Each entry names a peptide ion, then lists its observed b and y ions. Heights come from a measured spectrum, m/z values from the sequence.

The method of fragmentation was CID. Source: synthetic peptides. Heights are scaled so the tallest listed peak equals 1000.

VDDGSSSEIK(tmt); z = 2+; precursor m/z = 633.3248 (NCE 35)
215.103/20[b(2)] 330.130/40[b(3)] 376.276/1000[y(1)]
387.151/30[b(4)] 440.253/20[y(6)^2+] 468.764/20[y(7)^2+]
474.183/70[b(5)] 489.360/870[y(2)] 526.277/190[y(8)^2+]
561.215/50[b(6)] 583.791/60[y(9)^2+] 618.402/340[y(3)]
648.247/40[b(7)] 705.434/420[y(4)] 777.290/240[b(8)]
792.466/460[y(5)] 879.498/90[y(6)] 890.374/270[b(9)]
936.520/80[y(7)] 1051.547/30[y(8)]

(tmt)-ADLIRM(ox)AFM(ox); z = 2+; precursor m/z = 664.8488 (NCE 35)
301.207/100[b(1)] 313.122/60[y(2)] 399.755/100[b(5)^2+]
416.234/1000[b(2)] 473.273/80[b(6)^2+] 508.792/100[b(7)^2+]
529.318/100[b(3)] 531.194/40[y(4)] 582.326/720[b(8)^2+]
642.402/200[b(4)] 687.295/80[y(5)] 798.503/100[b(5)]
800.379/60[y(6)] 913.463/600[y(7)] 1016.576/20[b(7)]
1028.490/80[y(8)] 1163.644/60[b(8)]

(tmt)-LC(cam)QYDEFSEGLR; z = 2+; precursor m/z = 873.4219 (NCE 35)
343.254/210[b(1)] 345.224/270[y(3)] 474.267/70[y(4)]
503.285/60[b(2)] 558.254/20[y(9)^2+] 561.299/70[y(5)]
622.283/30[y(10)^2+] 631.344/150[b(3)] 702.298/20[y(11)^2+]
708.367/320[y(6)] 794.407/190[b(4)] 837.410/1000[y(7)]
909.434/930[b(5)] 952.437/130[y(8)] 1038.476/320[b(6)]
1115.500/140[y(9)] 1185.545/230[b(7)] 1243.559/100[y(10)]
1272.577/100[b(8)] 1401.619/210[b(9)] 1403.590/200[y(11)]
1458.641/80[b(10)] 1571.725/150[b(11)]

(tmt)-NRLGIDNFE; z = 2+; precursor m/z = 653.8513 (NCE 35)
295.129/30[y(2)] 335.714/20[b(4)^2+] 344.213/40[b(1)]
392.256/30[b(5)^2+] 409.172/20[y(3)] 449.769/1000[b(6)^2+]
482.248/10[y(8)^2+] 500.314/50[b(2)] 506.790/260[b(7)^2+]
524.199/30[y(4)] 580.325/410[b(8)^2+] 613.398/40[b(3)]
637.283/60[y(5)] 670.420/10[b(4)] 783.504/30[b(5)]
807.388/30[y(7)] 898.531/50[b(6)] 963.489/20[y(8)]
1012.574/40[b(7)]

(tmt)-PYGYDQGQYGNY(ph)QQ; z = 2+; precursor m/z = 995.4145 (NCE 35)
490.286/283[b(2)] 518.165/50[y(3)] 547.308/50[b(3)]
632.208/117[y(4)] 689.229/417[y(5)] 710.371/350[b(4)]
825.398/350[b(5)] 852.292/766[y(6)] 953.457/633[b(6)]
980.351/150[y(7)] 1010.478/83[b(7)] 1037.372/417[y(8)]
1138.537/1000[b(8)] 1165.431/83[y(9)] 1280.458/267[y(10)]
1301.600/733[b(9)] 1358.621/150[b(10)] 1443.521/17[y(11)]
1472.664/167[b(11)] 1500.543/117[y(12)] 1715.694/367[b(12)]
1843.753/67[b(13)]

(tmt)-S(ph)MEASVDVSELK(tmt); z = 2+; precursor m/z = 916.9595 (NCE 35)
376.276/450[y(1)] 397.169/50[b(1)] 460.269/10[y(6)^2+]
489.360/170[y(2)] 528.209/20[b(2)] 553.319/20[y(8)^2+]
588.837/30[y(9)^2+] 618.402/80[y(3)] 657.252/170[b(3)]
705.434/190[y(4)] 728.289/1000[b(4)] 804.503/560[y(5)]
815.321/70[b(5)] 919.530/30[y(6)] 1018.598/100[y(7)]
1029.416/250[b(7)] 1105.630/230[y(8)] 1128.485/90[b(8)]
1176.667/250[y(9)] 1215.517/10[b(9)] 1305.710/90[y(10)]
1344.559/40[b(10)] 1436.750/130[y(11)] 1457.643/100[b(11)]

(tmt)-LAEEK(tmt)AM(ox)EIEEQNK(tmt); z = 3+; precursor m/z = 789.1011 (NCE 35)
343.254/243[b(1)] 376.276/284[y(1)] 414.291/122[b(2)]
490.319/473[y(2)] 495.277/27[y(6)^2+] 515.321/324[b(5)^2+]
543.334/365[b(3)] 550.839/595[b(6)^2+] 618.377/635[y(3)]
624.357/243[b(7)^2+] 633.316/27[y(8)^2+] 672.377/311[b(4)]
688.878/1000[b(8)^2+] 745.420/729[b(9)^2+] 747.420/797[y(4)]
809.942/595[b(10)^2+] 847.463/284[y(10)^2+] 874.463/608[b(11)^2+]
876.462/757[y(5)] 911.985/216[y(11)^2+] 938.492/365[b(12)^2+]
976.506/135[y(12)^2+] 989.547/554[y(6)] 995.514/392[b(13)^2+]
1012.025/608[y(13)^2+] 1029.635/68[b(5)] 1100.672/122[b(6)]
1118.589/216[y(7)] 1247.707/14[b(7)] 1265.625/54[y(8)]
1336.662/41[y(9)] 1376.750/14[b(8)] 1618.876/27[b(10)]